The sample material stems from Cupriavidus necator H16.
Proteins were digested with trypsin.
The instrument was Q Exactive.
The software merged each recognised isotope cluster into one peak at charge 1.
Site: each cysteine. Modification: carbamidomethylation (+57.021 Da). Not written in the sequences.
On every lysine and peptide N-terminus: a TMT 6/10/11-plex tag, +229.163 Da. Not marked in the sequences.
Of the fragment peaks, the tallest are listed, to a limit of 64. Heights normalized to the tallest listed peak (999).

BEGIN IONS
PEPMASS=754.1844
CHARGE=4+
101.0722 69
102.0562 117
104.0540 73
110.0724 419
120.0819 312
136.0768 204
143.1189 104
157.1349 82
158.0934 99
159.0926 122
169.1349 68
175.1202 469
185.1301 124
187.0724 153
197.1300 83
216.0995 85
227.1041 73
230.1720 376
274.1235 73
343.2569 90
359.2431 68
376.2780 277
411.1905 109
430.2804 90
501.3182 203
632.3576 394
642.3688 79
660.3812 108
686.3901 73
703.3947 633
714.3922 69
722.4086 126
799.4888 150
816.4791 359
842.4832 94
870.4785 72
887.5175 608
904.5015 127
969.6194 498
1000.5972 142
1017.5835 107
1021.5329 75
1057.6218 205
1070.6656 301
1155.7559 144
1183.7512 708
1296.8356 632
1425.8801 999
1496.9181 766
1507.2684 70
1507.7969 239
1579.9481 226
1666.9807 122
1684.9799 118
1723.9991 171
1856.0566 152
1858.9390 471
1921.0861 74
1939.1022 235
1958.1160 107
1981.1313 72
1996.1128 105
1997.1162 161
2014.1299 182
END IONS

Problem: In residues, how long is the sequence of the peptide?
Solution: 26 amino acid residues.

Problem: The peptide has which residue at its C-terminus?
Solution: That is arginine (R).

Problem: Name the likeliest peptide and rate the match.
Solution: IKPGDTLIEATSGNTGIALAMAAAIR - 0.99

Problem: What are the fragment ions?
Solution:
mz,ion
102.0562,imm(E)
104.0540,imm(M)
157.1349,int(IA-28)
158.0934,y1-17
175.1202,y1
185.1301,int(IA)
216.0995,int(NT)
230.1720,tag ion
274.1235,int(AMA)
343.2569,b1
359.2431,y3
430.2804,y4
501.3182,y5
632.3576,y6
703.3947,y7
799.4888,b11(2+)
816.4791,y8
887.5175,y9
969.6194,b5
1000.5972,y10
1057.6218,y11
1070.6656,b6
1155.7559,a7
1183.7512,b7
1296.8356,b8
1425.8801,b9
1496.9181,b10
1579.9481,b11-18
1666.9807,b12-18
1723.9991,b13-18
1856.0566,b14
1939.1022,b15-18
1996.1128,b16-18
1997.1162,b16-17
2014.1299,b16

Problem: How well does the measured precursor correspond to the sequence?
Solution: Calculated m/z: 754.1835; error: +1.2 ppm.

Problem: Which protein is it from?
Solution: Cysteine synthase (cysK1, Q0KDG7), residues 64 to 89.